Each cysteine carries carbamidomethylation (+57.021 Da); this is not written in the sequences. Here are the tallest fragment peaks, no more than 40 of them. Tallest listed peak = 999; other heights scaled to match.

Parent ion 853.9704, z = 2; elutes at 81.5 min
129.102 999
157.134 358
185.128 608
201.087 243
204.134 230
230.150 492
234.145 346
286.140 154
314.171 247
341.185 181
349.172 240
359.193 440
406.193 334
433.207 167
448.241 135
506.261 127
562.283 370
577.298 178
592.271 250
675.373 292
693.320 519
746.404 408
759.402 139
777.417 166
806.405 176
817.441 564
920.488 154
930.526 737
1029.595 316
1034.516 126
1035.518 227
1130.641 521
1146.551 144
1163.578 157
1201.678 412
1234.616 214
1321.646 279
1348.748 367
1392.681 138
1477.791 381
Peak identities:
- 129.10: y1-H2O+
- 930.53: y9+
- 817.44: y8+
- 1130.64: y11+
- 230.15: b2+
- 359.19: b3+
- 1201.68: y12+
- 746.40: y7+
- 1477.79: y14+
- 562.28: y5+
- 1348.75: y13+
- 234.15: y2+
- 1029.60: y10+
- 675.37: y6+
- 349.17: y3+
- 341.19: b3-H2O+
- 577.30: b5+
- 777.42: b7+
- 759.40: b7-H2O+
- 448.24: y4+
- 506.26: b4+
Call: TKEFATVLAALNVDSK
Confidence: 0.99
Modifications: none
Monoisotopic mass: 1705.9251 Da
Bond coverage: 13 of 15
Source protein: Large ribosomal subunit protein uL4 (rplD, A0AAX1K1J5)
Organism: Streptococcus mutans
Neutral mass: 1705.926 Da
Residues the ladder does not order: T1-K2, S15-K16
Likely interfering peptide: LAEASAQDLITWSDGK, charge 2, m/z 852.92; its peaks: b2+ 185.13, y2+ 204.13, b3+ 314.17, y4+ 406.19, y5+ 592.27, y6+ 693.32, y7+ 806.41, y9+ 1034.52

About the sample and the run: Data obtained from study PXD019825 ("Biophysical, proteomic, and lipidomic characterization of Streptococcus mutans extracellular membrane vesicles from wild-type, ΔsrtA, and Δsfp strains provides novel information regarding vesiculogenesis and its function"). Sample organism: Streptococcus mutans serotype C. Conditions of this sample: material: cytoplasmic membrane; medium: Terleckyj defined medium; genotype: wild type. Proteolysis was carried out with trypsin. Which instrument? Q Exactive HF.